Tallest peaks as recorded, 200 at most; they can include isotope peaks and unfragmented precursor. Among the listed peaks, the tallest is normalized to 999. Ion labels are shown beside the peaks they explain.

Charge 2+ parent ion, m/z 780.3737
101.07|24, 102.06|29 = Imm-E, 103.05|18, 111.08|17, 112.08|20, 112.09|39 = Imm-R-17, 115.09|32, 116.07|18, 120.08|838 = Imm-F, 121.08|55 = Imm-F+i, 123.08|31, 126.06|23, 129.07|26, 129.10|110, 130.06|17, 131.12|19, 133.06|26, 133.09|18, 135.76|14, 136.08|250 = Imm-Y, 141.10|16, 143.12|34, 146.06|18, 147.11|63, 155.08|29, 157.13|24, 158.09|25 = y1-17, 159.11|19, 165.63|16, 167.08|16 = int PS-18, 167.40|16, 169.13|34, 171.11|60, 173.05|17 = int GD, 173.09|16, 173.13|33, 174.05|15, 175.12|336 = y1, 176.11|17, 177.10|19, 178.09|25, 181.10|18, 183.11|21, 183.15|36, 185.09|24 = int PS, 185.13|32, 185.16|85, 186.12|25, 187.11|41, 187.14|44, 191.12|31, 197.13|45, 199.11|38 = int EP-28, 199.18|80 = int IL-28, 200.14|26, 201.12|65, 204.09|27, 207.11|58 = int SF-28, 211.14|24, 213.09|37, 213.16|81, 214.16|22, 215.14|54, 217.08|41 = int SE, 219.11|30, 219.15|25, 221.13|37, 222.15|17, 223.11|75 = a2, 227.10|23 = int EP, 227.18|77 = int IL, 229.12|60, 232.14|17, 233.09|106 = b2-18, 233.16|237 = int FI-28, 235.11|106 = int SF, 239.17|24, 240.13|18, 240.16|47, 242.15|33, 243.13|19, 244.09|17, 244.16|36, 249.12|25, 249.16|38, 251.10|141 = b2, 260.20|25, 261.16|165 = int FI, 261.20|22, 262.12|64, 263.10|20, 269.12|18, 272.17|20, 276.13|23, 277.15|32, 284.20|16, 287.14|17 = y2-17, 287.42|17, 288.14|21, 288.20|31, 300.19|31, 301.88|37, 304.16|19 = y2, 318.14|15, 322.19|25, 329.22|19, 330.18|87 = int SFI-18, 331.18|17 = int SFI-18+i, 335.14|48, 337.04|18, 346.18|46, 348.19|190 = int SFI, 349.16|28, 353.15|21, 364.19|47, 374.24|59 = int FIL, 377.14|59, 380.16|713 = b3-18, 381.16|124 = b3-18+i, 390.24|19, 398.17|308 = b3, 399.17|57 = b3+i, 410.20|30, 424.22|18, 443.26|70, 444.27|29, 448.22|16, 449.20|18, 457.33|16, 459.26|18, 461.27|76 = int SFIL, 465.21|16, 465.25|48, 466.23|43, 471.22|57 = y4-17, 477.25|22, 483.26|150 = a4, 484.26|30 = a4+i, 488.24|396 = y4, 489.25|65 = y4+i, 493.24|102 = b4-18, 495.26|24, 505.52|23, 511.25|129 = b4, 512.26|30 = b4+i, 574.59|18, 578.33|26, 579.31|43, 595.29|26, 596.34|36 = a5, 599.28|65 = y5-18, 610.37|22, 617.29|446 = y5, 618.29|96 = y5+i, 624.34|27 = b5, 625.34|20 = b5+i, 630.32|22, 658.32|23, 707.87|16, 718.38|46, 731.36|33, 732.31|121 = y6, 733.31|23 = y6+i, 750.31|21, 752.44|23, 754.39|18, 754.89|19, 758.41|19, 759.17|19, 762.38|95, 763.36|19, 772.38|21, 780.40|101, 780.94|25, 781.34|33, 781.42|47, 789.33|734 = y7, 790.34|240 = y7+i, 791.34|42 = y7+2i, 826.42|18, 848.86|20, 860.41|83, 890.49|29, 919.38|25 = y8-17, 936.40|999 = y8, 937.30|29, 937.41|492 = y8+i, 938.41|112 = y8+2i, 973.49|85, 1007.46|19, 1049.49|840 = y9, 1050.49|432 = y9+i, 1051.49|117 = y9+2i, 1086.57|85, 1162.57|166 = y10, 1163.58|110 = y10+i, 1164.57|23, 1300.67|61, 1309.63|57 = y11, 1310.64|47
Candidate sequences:
* YSFILFGDEPSER, 0.99
Chemical formula: C72H102N16O23 | Share of listed intensity explained: 71% | Bonds covered: 10 of 12 | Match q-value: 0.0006 | Protein match: Collagen alpha-4(VI) chain (Col6a4, A0A2B4S7W0) | Protein positions: 6706-6718 | Protein's organism: Stylophora pistillata | Observed mass: 1558.733 Da | Residues whose order the peaks leave open: Y1-S2, P10-S11

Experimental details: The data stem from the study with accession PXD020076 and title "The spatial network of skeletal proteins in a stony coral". The biological material was derived from Stylophora pistillata. Sample details: material: skeleton (cleaned skeletal powder); treatment: BS3 cross-linking; extract: EDTA-insoluble skeletal organic matrix. Digestion: trypsin. These spectra were measured on Q Exactive HF.